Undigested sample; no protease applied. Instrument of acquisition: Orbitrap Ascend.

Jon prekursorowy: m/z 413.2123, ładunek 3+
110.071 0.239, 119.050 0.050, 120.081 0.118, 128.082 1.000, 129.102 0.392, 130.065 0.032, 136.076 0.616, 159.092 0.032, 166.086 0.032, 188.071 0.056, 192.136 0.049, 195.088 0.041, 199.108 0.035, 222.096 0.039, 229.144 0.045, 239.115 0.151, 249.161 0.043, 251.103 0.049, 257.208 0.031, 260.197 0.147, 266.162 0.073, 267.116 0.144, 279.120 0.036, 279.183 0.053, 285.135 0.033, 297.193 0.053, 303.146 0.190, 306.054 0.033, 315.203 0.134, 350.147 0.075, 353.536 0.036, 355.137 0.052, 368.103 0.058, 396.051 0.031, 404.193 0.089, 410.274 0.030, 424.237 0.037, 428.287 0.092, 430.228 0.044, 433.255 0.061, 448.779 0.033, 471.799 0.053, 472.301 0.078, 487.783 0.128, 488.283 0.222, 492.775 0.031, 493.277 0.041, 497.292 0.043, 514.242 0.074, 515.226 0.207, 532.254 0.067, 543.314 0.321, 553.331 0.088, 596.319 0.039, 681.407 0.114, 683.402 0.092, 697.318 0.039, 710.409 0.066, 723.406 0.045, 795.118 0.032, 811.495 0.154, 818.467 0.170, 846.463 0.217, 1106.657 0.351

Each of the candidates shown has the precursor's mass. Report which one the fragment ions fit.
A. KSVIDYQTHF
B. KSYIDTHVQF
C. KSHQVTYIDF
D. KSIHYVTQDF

It is A, KSVIDYQTHF.

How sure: 99%
What each peak is: 136.076 is Y immonium | 543.314 is b5 | 110.071 is H immonium | 515.226 is y4-17 | 303.146 is y2 | 315.203 is b3 | 120.081 is F immonium | 428.287 is b4 | 404.193 is y3 | 514.242 is y4-18 | 532.254 is y4 | 297.193 is b3-18 | 199.108 is b2-17 | 285.135 is y2-18 | 166.086 is y1 | 410.274 is b4-18